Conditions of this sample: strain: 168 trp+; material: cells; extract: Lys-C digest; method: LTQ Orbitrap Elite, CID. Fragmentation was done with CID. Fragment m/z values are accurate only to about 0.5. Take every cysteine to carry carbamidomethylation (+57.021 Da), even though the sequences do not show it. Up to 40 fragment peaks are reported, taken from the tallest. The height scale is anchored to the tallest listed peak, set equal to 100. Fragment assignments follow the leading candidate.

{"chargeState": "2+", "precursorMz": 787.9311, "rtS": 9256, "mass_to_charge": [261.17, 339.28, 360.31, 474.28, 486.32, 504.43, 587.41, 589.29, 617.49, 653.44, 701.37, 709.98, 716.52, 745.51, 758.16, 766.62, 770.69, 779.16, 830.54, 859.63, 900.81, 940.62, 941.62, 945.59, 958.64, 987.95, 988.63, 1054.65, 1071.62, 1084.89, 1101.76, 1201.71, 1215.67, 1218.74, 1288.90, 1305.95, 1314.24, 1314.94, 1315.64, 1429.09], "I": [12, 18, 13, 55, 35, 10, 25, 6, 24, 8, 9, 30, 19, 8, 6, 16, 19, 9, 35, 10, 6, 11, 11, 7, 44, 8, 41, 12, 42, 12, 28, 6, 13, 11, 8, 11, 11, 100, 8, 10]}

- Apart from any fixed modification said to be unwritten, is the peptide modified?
  Yes. On the peptide: carbamylation on the N-terminus.

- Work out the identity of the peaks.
  y2 +NK 261.17
y3 +V 360.31
y4 +N 474.28
y5 +L 587.41
y6 +E 716.52
y7 +N 830.54
y8 +Q 958.64
y9 +L 1071.62
y10 +F 1218.74
y11 +S 1305.95
y11(2+) 653.44
y12(2+) +I 709.98
b4 504.43
b5 +L 617.49
b6 +Q 745.51
b7 +N 859.63
b8 +E 988.63
b9 +L 1101.76
b10 +N 1215.67
b11 +V 1314.94
y8-18 940.62
y9-17 1054.65
y10-17 1201.71
b3-18 339.28
b4-18 486.32
p-18(2+) 779.16

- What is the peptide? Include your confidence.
  (+43.01)-LISFLQNELNVNK, fairly confident

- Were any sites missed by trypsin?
  No missed cleavages.

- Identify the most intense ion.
  For m/z 1314.94, the assignment is b11: the first 11 residues (LISFLQNELNV), charge 1+.